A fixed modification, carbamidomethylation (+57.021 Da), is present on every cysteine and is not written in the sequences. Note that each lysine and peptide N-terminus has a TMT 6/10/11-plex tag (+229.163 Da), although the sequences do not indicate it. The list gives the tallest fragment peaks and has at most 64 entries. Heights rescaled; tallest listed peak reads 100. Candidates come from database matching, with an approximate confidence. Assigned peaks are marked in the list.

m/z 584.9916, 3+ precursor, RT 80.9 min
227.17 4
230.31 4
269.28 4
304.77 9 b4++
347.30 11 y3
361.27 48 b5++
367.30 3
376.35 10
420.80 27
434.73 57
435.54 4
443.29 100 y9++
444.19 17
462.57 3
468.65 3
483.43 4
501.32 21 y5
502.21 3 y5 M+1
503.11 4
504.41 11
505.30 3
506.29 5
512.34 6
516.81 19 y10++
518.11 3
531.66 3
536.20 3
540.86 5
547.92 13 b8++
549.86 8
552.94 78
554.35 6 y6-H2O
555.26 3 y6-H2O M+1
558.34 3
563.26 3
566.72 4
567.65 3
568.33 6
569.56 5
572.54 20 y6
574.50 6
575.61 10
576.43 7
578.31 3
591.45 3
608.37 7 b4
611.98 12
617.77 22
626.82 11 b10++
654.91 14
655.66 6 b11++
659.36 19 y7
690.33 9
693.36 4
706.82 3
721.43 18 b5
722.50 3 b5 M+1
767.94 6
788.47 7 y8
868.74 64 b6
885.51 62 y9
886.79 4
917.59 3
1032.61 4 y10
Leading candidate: LHGALFPESAGPATR (0.99)
Modified residues: only the fixed ones; Chemical formula: C76[13C]4H126N21[15N]O22; Mass error: +0.5 ppm; Backbone bonds with an ion: 9 of 14; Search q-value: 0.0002; Protein: Transcriptional repressor TCF25 (PAPYR_4218, A0ABQ8UMW5); Residues: 653-667

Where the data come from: Organism of origin: Paratrimastix pyriformis. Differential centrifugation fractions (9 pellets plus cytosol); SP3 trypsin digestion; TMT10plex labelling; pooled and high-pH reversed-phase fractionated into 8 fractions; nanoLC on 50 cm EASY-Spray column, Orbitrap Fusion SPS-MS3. Conditions of this sample: material: cells; tmt channels: differential centrifugation subcellular fractions (LOPIT). Proteolysis: trypsin. Fragment spectra were generated by CID and measured on Orbitrap Fusion. Fragment tolerance: 0.5 m/z.